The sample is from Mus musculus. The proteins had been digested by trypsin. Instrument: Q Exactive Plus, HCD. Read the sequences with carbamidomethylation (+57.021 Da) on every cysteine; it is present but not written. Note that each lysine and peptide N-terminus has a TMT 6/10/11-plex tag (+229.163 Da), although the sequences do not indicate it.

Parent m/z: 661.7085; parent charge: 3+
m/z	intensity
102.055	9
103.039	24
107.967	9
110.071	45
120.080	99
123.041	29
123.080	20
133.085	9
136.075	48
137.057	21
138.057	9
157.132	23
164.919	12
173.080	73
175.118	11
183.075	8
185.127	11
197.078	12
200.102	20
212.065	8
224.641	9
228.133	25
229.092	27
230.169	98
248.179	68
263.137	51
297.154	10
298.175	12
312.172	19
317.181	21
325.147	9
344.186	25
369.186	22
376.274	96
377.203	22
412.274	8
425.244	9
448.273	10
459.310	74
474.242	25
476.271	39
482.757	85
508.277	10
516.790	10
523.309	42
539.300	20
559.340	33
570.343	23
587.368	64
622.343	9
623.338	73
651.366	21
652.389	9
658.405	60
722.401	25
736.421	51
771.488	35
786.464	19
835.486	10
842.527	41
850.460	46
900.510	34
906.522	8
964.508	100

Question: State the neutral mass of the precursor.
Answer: That works out to 1982.104 Da: (m/z − 1.00728) × 3.

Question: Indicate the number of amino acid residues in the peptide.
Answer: It has 13 residues.

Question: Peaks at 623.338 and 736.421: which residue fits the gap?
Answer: Observed difference: 113.083. Matching residue: leucine or isoleucine (L/I). Residue mass: 113.084.

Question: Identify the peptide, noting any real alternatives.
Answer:
* M[Oxidation]VFINNIALAQM[Oxidation]K (prob. 0.99)

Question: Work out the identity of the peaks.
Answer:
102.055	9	none
103.039	24	none
107.967	9	none
110.071	45	none
120.080	99	F immonium
123.041	29	none
123.080	20	none
133.085	9	none
136.075	48	none
137.057	21	none
138.057	9	none
157.132	23	none
164.919	12	none
173.080	73	none
175.118	11	none
183.075	8	none
185.127	11	none
197.078	12	none
200.102	20	none
212.065	8	none
224.641	9	none
228.133	25	none
229.092	27	none
230.169	98	tag ion
248.179	68	none
263.137	51	none
297.154	10	none
298.175	12	none
312.172	19	none
317.181	21	none
325.147	9	none
344.186	25	none
369.186	22	none
376.274	96	y1
377.203	22	b1
412.274	8	b2-CH4SO
425.244	9	none
448.273	10	a2
459.310	74	y2-CH4SO
474.242	25	none
476.271	39	b2
482.757	85	none
508.277	10	none
516.790	10	none
523.309	42	y2
539.300	20	none
559.340	33	b3-CH4SO
570.343	23	none
587.368	64	y3-CH4SO
622.343	9	none
623.338	73	b3
651.366	21	y3
652.389	9	none
658.405	60	y4-CH4SO
722.401	25	y4
736.421	51	b4
771.488	35	y5-CH4SO
786.464	19	b5-CH4SO
835.486	10	y5
842.527	41	y6-CH4SO
850.460	46	b5
900.510	34	b6-CH4SO
906.522	8	y6
964.508	100	b6

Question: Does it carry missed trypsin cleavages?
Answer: No missed cleavages.

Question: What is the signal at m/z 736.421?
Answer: The signal at m/z 736.421 corresponds to b4, namely the first 4 residues (MVFI), charge 1+.